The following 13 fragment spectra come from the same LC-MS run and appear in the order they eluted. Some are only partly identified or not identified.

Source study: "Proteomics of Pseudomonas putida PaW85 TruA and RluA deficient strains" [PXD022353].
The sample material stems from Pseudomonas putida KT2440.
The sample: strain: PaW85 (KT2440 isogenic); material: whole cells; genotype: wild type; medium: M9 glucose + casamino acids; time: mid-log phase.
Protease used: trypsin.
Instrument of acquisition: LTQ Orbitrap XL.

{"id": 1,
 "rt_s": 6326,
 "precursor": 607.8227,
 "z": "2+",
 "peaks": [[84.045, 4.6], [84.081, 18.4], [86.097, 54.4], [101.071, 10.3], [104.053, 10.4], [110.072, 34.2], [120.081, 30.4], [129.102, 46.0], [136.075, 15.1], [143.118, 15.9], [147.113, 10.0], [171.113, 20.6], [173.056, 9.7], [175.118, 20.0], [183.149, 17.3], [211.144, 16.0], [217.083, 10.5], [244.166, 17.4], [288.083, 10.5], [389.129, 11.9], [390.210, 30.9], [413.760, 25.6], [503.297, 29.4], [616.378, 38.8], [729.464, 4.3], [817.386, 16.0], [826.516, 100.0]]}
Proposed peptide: GDDTPIIIGSAR
Estimated confidence: almost certain
Fragment ions:
86.097: immonium L/I
143.118: internal-IG-CO
171.113: internal-IG
173.056: b2
175.118: y1
183.149: internal-PI-CO
211.144: internal-PI
217.083: internal-DT
288.083: b3
389.129: b4
390.210: y4
413.760: y8(2+)
503.297: y5
616.378: y6
729.464: y7
826.516: y8

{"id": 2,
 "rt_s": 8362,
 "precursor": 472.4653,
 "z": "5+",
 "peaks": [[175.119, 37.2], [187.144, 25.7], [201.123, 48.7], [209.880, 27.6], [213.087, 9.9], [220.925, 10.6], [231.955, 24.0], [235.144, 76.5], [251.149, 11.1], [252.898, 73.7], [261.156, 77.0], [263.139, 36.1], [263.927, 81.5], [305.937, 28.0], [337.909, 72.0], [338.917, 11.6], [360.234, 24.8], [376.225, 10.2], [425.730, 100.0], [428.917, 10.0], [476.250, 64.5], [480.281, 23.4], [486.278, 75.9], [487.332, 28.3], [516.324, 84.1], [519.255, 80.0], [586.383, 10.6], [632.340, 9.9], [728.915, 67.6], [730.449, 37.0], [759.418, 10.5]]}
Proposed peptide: IKAGFDPTAPDLHLGHTVLINK via the M+1 peak
Estimated confidence: about even
Fragment ions:
261.156: y2
486.278: y13(3+)
487.332: y4
586.383: y5
632.340: b6
728.915: y13(2+)

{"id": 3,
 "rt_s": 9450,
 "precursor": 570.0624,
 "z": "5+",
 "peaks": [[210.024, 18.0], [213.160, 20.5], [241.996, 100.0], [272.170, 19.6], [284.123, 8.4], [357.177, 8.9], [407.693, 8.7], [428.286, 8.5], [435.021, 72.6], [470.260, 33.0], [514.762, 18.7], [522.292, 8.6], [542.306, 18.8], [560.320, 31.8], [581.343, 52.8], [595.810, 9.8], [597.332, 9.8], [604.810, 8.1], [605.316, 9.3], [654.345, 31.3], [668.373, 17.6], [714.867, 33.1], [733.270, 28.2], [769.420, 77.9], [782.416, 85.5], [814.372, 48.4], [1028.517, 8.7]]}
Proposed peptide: SHYC[Carbamidomethyl]GQLNESLDGQEVTLC[Carbamidomethyl]GWVHR via the M+1 peak
Estimated confidence: about even
Fragment ions:
407.693: y6(2+)
514.762: y8(2+)
597.332: y4
654.345: y5
733.270: b6
814.372: y6
1028.517: y8

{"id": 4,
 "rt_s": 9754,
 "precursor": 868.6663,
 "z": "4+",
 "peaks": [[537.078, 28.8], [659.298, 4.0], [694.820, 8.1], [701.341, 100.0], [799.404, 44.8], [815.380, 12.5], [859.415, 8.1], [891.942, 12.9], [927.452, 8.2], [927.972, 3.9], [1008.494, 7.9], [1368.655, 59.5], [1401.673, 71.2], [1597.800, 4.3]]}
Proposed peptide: WYQSHLPEFEAASAAGQPVPQIQMDDAEKAR via the M+1 peak
Estimated confidence: about even
Fragment ions:
659.298: b10(2+)
694.820: b11(2+)
701.341: y12(2+)
799.404: y14(2+)
815.380: b6
891.942: y16(2+)
927.452: y17(2+)
1401.673: y12
1597.800: y14

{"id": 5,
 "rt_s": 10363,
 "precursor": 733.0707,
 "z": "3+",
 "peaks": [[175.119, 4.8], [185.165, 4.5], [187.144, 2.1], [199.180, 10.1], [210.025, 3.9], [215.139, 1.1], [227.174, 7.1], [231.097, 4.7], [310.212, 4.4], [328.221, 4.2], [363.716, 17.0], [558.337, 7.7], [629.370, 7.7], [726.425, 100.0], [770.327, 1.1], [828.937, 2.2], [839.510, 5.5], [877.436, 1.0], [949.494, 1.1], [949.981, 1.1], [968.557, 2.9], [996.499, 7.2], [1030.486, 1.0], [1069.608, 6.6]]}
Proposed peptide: LITIN[Deamidated]GQADSITELPAGQVVR via the M+1 peak
Estimated confidence: more likely than not
Runners-up: LITINGQADSITELPAGQVVR via the M+2 peak (less likely)
Fragment ions, assuming the first:
175.119: y1
187.144: internal-IT-CO
199.180: a2
215.139: internal-IT
227.174: b2
231.097: internal-TE
310.212: b3-H2O
328.221: b3
363.716: y7(2+)
558.337: y5
629.370: y6
726.425: y7
839.510: y8
968.557: y9
996.499: b10-H2O
1069.608: y10

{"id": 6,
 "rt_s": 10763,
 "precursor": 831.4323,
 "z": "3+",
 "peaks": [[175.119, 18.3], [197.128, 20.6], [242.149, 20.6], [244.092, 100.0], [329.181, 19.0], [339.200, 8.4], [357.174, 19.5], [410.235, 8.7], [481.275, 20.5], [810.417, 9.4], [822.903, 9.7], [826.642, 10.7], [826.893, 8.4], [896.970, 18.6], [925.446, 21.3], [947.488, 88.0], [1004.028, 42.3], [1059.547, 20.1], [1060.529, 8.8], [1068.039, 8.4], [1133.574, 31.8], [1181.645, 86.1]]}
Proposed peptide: GGEIQITDALLQQAKDGC[Carbamidomethyl]VIAYK via the M+1 peak
Estimated confidence: highly likely
Fragment ions:
242.149: internal-IQ
244.092: b3
329.181: a4
357.174: b4
810.417: y7
896.970: y16(2+)
925.446: y8
947.488: y17(2+)
1004.028: y18(2+)
1059.547: y19-NH3(2+)

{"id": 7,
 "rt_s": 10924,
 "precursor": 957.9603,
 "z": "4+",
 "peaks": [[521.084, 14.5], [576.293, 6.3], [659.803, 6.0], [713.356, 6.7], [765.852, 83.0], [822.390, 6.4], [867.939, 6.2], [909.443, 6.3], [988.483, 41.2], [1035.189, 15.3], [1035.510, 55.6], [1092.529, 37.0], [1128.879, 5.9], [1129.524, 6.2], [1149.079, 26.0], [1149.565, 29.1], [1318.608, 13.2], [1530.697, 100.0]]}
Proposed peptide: AAETASGYIQHHLQNLTYGQLPDGSWGFAHSAAEAK via the M+2 peak
Estimated confidence: about even
Fragment ions:
576.293: y6
659.803: y13(2+)
713.356: y7
765.852: y15(2+)
822.390: y16(2+)
867.939: b16(2+)
909.443: b17-H2O(2+)
988.483: y10
1092.529: b20(2+)
1129.524: b11
1149.079: b21(2+)
1318.608: y13
1530.697: y15

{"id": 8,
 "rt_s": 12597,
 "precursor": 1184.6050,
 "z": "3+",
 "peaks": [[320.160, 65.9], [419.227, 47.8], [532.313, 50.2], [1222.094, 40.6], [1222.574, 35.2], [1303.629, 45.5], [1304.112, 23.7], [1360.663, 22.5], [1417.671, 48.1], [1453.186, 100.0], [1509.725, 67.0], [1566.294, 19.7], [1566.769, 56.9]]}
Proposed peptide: GYVVLIADLYGQSVRPSNADEAGVAMMPLKNDR via the M+2 peak
Estimated confidence: about even
Fragment ions:
320.160: b3
419.227: b4
532.313: b5
1222.094: y23(2+)
1303.629: y24(2+)
1417.671: y26(2+)
1453.186: b28(2+)
1509.725: y28(2+)
1566.294: y29(2+)

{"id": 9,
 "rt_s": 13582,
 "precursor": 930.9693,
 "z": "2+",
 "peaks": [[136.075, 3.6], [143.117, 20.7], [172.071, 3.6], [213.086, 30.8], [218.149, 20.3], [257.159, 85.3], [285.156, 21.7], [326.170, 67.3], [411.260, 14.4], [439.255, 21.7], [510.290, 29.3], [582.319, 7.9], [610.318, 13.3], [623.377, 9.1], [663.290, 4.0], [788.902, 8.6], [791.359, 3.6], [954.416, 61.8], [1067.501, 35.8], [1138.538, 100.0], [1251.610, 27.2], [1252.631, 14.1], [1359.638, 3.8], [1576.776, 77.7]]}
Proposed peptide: GGGIPDLIAIYQDASGN[Deamidated]AK
Estimated confidence: highly likely
Fragment ions:
136.075: immonium Y
172.071: b3
213.086: internal-PD
218.149: y2
257.159: a4
285.156: b4
326.170: internal-IPD
439.255: internal-IPDL
510.290: internal-PDLIA
610.318: b7
623.377: internal-PDLIAI
663.290: y7
788.902: y15(2+)
791.359: y8
954.416: y9
1067.501: y10
1138.538: y11
1251.610: y12
1576.776: y15

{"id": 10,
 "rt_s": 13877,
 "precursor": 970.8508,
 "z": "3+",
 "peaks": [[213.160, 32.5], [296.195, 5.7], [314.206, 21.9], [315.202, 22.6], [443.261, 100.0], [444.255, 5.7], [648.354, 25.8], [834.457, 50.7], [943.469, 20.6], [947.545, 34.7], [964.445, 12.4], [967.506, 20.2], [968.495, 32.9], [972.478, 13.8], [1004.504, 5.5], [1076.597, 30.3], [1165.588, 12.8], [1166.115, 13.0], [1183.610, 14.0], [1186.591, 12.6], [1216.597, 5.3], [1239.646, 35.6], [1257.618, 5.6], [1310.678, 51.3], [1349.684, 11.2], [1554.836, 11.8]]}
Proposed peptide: VLTMVC[Carbamidomethyl]EGLLNKQIAYELSVSEATIK via the M+1 peak
Estimated confidence: highly likely
Fragment ions:
213.160: b2
296.195: b3-H2O
314.206: b3
648.354: y6
834.457: y8
947.545: y9
1076.597: y10
1166.115: b21-H2O(2+)
1183.610: y21(2+)
1239.646: y11
1310.678: y12

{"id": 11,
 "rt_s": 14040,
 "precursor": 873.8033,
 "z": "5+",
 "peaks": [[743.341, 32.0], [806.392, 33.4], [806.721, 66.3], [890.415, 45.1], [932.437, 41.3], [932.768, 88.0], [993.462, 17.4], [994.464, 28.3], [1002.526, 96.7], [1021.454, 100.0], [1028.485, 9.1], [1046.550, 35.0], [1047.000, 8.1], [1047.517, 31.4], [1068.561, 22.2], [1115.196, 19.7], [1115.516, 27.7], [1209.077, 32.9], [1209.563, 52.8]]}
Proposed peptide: GRMPVSDFMPYTWYNTPNIHFC[Carbamidomethyl]TFADFEELVHERR via the M+2 peak
Estimated confidence: about even
Runners-up: GRMPVSDFMPYTWYN[Deamidated]TPNIHFC[Carbamidomethyl]TFADFEELVHERR via the M+1 peak (less likely); GRMPVSDFMPYTWYNTPN[Deamidated]IHFC[Carbamidomethyl]TFADFEELVHERR via the M+1 peak (less likely)
Fragment ions, assuming the first:
743.341: b7
806.392: y19(3+)
806.721: y19(3+)+i
890.415: b8
932.437: y22(3+)
932.768: y22(3+)+i
993.462: a9
994.464: y23(3+)
1021.454: b9
1047.000: y16(2+)
1209.077: y19(2+)

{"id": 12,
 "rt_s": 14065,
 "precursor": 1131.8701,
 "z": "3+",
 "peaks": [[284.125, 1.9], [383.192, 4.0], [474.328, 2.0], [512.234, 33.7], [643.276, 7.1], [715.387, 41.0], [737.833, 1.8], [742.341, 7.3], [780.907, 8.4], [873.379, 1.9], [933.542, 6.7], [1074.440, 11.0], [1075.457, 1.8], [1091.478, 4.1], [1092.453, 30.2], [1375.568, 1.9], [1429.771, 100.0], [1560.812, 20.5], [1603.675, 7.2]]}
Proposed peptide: TTDVTGN[Deamidated]C[Carbamidomethyl]ELPEGVEMVMPGDNIQMTVTLIK
Estimated confidence: about even
Fragment ions:
284.125: internal-PEG
383.192: internal-PEGV
474.328: y4
512.234: internal-PEGVE
643.276: internal-PEGVEM
715.387: y13(2+)
780.907: y14(2+)
933.542: y8
1074.440: b10-H2O
1092.453: b10
1375.568: b13
1429.771: y13
1560.812: y14
1603.675: b15

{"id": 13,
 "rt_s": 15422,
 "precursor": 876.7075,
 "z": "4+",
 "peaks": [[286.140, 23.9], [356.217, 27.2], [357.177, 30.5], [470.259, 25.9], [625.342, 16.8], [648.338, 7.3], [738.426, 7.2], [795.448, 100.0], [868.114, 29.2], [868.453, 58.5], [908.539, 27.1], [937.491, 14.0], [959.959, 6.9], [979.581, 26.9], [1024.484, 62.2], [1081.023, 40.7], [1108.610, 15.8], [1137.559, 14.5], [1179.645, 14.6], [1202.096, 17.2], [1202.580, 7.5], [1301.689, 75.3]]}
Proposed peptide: ALIDGLADMPAADATVRAELEAQAEALGLAELHR via the M+2 peak
Estimated confidence: highly likely
Fragment ions:
286.140: internal-IDG
357.177: internal-DGLA
470.259: b5
625.342: y5
738.426: y6
795.448: y7
868.114: y25(3+)
868.453: b18-NH3(2+)
908.539: y8
979.581: y9
1108.610: y10
1179.645: y11
1301.689: y25(2+)